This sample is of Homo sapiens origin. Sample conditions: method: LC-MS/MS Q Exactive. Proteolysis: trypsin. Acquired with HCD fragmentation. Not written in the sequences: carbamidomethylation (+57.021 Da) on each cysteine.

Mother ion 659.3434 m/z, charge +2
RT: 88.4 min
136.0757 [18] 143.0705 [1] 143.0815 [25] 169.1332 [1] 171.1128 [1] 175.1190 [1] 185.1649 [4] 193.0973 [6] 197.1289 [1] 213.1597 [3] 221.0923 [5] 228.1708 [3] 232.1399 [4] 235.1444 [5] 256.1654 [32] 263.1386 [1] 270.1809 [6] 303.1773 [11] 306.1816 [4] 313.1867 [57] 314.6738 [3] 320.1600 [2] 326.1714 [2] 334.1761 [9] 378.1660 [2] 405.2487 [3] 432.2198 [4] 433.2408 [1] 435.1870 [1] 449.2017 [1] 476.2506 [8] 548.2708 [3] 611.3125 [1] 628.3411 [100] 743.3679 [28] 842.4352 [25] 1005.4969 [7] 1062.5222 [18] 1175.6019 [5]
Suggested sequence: (carb)-VLGYVDPVEAGR
Probability: 99%
Other contenders: none
Mods: carbamylation on the N-terminus | Monoisotopic mass: 1316.6725 Da | Share of listed intensity explained: 94% | Source protein: Protein adenylyltransferase FICD (FICD, Q9BVA6) | Location: 297-308 | Order taken from the database: P7-V8
Assignments:
136.08: imm Y
143.08: b(1)+
169.13: int. PV-CO
171.11: int. LG
175.12: y(1)+
193.10: int. GY-CO
197.13: int. PV
221.09: int. GY
228.17: a(2)+
232.14: y(2)+
235.14: int. YV-CO
256.17: b(2)+
263.14: int. YV
303.18: y(3)+
313.19: b(3)+
314.67: y(6)++
320.16: int. GYV
326.17: int. PVE
334.18: int. LGY
378.17: int. YVD
432.22: y(4)+
433.24: int. LGYV
435.19: int. GYVD
476.25: b(4)+
611.31: y(6)-NH3+
628.34: y(6)+
743.37: y(7)+
842.44: y(8)+
1005.50: y(9)+
1062.52: y(10)+
1175.60: y(11)+